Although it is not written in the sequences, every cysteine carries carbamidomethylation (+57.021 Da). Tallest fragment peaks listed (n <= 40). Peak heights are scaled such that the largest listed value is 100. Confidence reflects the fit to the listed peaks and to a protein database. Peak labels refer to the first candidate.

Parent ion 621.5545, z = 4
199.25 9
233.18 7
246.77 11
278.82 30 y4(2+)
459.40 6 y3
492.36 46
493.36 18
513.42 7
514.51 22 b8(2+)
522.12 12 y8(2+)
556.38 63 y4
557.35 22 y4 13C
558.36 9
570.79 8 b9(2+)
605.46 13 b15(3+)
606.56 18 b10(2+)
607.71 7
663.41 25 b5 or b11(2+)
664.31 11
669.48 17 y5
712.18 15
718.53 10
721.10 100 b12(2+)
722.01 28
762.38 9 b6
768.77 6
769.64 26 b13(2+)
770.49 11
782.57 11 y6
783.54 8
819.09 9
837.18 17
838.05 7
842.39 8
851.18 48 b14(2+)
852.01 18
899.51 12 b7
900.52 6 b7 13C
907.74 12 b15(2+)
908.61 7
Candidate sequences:
#1 EDRFDVHQLANDPYLLPHM(ox)R via the M+1 peak - 95%
Mods: oxidation on M19; Explained intensity: 63%; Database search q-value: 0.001; Protein match: Serine/threonine-protein kinase tousled-like 1 (TLK1, Q9UKI8); Position in protein: 720-739

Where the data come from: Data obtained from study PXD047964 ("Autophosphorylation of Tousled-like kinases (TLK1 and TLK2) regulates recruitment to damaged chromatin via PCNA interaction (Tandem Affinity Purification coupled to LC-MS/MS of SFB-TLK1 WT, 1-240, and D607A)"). The sample under study is from Homo sapiens. Sample conditions: strain: HEK293T; material: cells; treatment: tandem affinity purification with SFB-TLK1 bait; extract: streptavidin and S-protein affinity purified complexes. The sample was digested using trypsin. The measurements were made on Orbitrap Fusion Lumos. Low-resolution MS/MS; allow 0.5 m/z on fragment masses.